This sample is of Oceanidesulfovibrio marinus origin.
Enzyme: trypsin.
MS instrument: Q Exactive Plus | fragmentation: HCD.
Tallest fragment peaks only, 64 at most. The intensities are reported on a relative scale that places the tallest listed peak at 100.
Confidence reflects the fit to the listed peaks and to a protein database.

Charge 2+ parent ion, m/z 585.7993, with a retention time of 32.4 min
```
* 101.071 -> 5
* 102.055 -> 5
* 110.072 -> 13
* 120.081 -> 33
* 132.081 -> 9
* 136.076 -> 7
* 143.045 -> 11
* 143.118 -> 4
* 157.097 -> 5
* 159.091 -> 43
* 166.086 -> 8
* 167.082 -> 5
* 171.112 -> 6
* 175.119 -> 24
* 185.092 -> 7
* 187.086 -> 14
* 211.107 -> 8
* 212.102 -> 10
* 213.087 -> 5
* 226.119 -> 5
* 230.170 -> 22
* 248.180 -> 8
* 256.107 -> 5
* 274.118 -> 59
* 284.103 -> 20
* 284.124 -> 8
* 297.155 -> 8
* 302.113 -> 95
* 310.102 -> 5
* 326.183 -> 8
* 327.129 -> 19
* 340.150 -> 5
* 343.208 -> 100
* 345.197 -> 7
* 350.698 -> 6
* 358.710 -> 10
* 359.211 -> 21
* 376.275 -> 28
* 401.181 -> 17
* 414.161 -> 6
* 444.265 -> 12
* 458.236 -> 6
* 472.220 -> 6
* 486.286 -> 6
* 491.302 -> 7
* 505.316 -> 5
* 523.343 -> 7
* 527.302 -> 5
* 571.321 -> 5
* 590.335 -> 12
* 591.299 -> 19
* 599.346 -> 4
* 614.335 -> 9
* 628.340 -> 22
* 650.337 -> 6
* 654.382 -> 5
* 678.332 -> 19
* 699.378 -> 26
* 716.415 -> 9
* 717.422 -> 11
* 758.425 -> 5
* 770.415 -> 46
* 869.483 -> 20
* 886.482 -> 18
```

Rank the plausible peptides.
DWVAAGLDPAR
Confidence: almost certain, 99%

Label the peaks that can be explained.
internal VA-CO at 143.12; imm. W at 159.09; internal VA at 171.11; y1 at 175.12; internal DP-CO at 185.09; internal DP at 213.09; a2 at 274.12; b2-H2O at 284.10; internal DPA at 284.12; b2 at 302.11; y3-NH3 at 326.18; y3 at 343.21; b3 at 401.18; y4 at 458.24; b4 at 472.22; y5 at 571.32; y6 at 628.34; y7 at 699.38; y8 at 770.42; y9 at 869.48